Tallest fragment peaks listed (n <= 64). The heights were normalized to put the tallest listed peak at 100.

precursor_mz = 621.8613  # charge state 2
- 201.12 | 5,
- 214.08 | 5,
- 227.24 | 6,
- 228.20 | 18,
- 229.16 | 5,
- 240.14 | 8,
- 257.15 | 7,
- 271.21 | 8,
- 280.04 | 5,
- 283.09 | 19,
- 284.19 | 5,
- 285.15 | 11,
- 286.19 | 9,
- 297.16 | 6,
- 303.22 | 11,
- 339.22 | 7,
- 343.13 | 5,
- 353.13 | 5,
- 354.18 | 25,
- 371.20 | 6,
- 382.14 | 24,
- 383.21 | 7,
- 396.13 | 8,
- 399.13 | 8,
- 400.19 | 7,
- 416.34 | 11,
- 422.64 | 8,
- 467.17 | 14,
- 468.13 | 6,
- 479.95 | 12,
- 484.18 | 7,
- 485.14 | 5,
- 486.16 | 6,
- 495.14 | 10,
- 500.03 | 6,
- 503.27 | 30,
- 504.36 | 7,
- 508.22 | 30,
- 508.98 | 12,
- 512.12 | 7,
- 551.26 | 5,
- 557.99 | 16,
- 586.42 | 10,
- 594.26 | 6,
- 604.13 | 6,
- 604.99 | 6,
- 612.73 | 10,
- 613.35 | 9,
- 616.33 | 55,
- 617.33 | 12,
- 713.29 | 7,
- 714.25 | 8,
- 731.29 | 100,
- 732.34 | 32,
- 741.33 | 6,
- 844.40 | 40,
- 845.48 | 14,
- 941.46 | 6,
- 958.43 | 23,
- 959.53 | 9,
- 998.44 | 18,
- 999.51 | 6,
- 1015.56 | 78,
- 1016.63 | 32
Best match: AGVGNIDLSIKR (99%)
Modifications: none; Error: -0.9 ppm; Explained intensity: 73%; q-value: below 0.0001; Source protein: Carboxy-terminal processing protease CtpA (ctpA, O34666); Protein positions: 174-185; Protein's organism: Bacillus subtilis; Neutral mass: 1241.708 Da; Order taken from the database: K11-R12
Annotated peaks:
- 201.12 | 5 <?>,
- 214.08 | 5 <?>,
- 227.24 | 6 <?>,
- 228.20 | 18 <b(3)>,
- 229.16 | 5 <?>,
- 240.14 | 8 <?>,
- 257.15 | 7 <a(4)>,
- 271.21 | 8 <?>,
- 280.04 | 5 <?>,
- 283.09 | 19 <?>,
- 284.19 | 5 <?>,
- 285.15 | 11 <b(4)>,
- 286.19 | 9 <?>,
- 297.16 | 6 <?>,
- 303.22 | 11 <y(2)>,
- 339.22 | 7 <?>,
- 343.13 | 5 <?>,
- 353.13 | 5 <?>,
- 354.18 | 25 <?>,
- 371.20 | 6 <a(5)>,
- 382.14 | 24 <b(5)-17>,
- 383.21 | 7 <b(5)-17 13C>,
- 396.13 | 8 <?>,
- 399.13 | 8 <b(5)>,
- 400.19 | 7 <?>,
- 416.34 | 11 <y(3)>,
- 422.64 | 8 <?>,
- 467.17 | 14 <?>,
- 468.13 | 6 <?>,
- 479.95 | 12 <y(8)(2+)>,
- 484.18 | 7 <?>,
- 485.14 | 5 <?>,
- 486.16 | 6 <?>,
- 495.14 | 10 <b(6)-17>,
- 500.03 | 6 <?>,
- 503.27 | 30 <y(4)>,
- 504.36 | 7 <y(4) 13C>,
- 508.22 | 30 <y(9)(2+)>,
- 508.98 | 12 <?>,
- 512.12 | 7 <b(6)>,
- 551.26 | 5 <?>,
- 557.99 | 16 <y(10)(2+)>,
- 586.42 | 10 <y(11)(2+)>,
- 594.26 | 6 <?>,
- 604.13 | 6 <?>,
- 604.99 | 6 <?>,
- 612.73 | 10 <parent-18(2+)>,
- 613.35 | 9 <?>,
- 616.33 | 55 <y(5)>,
- 617.33 | 12 <y(5) 13C>,
- 713.29 | 7 <y(6)-18>,
- 714.25 | 8 <?>,
- 731.29 | 100 <y(6)>,
- 732.34 | 32 <y(6) 13C>,
- 741.33 | 6 <?>,
- 844.40 | 40 <y(7)>,
- 845.48 | 14 <y(7) 13C>,
- 941.46 | 6 <y(8)-17>,
- 958.43 | 23 <y(8)>,
- 959.53 | 9 <y(8) 13C>,
- 998.44 | 18 <y(9)-17>,
- 999.51 | 6 <y(9)-17 13C>,
- 1015.56 | 78 <y(9)>,
- 1016.63 | 32 <y(9) 13C>

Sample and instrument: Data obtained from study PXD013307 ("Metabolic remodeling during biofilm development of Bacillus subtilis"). Organism of origin: Bacillus subtilis subsp. subtilis NCIB 3610 = ATCC 6051 = DSM 10. Sample details: strain: NCIB 3610; material: pellicle biofilm cells; time: 28 h. For digestion, trypsin was used. Fragmented by HCD. Fragment m/z values are accurate only to about 0.5.